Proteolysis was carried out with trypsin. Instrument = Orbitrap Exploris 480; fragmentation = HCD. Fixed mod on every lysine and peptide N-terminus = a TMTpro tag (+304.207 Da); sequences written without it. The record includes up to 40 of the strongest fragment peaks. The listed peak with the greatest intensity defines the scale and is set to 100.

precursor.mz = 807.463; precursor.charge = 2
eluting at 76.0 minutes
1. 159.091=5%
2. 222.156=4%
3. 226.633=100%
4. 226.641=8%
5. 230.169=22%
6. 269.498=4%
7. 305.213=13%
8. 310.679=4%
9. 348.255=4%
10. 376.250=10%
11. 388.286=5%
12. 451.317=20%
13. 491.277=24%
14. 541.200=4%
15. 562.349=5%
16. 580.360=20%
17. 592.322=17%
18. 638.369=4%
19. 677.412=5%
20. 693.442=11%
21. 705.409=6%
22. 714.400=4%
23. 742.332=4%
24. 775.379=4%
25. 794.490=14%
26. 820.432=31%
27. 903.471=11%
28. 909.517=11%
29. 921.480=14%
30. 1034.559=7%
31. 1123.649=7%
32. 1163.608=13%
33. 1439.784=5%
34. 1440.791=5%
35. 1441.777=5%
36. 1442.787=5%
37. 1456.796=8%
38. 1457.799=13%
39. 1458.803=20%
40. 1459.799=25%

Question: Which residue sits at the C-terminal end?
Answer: Lysine, written K.

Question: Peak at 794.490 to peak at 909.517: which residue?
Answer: With a residue mass of 115.027, aspartate (D) matches the gap of 115.027.

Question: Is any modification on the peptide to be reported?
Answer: No, none.

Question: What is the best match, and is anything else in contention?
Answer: ADTIDTIEK, 99%

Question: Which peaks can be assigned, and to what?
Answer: 305.213: cleaved tag | 348.255: a1 | 376.250: b1 | 451.317: y1 | 491.277: b2 | 562.349: y2-H2O | 580.360: y2 | 592.322: b3 | 677.412: a4 | 693.442: y3 | 705.409: b4 | 794.490: y4 | 820.432: b5 | 903.471: b6-H2O | 909.517: y5 | 921.480: b6 | 1034.559: b7 | 1123.649: y7 | 1163.608: b8

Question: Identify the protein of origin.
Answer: Ubiquitin carboxyl-terminal hydrolase 15 (Usp15, Q8R5H1), residues 155 to 163.

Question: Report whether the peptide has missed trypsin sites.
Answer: Zero missed sites.

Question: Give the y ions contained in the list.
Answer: y1, y2, y3, y4, y5 and y7.

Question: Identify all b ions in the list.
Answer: b1, b2, b3, b4, b5, b6, b7 and b8.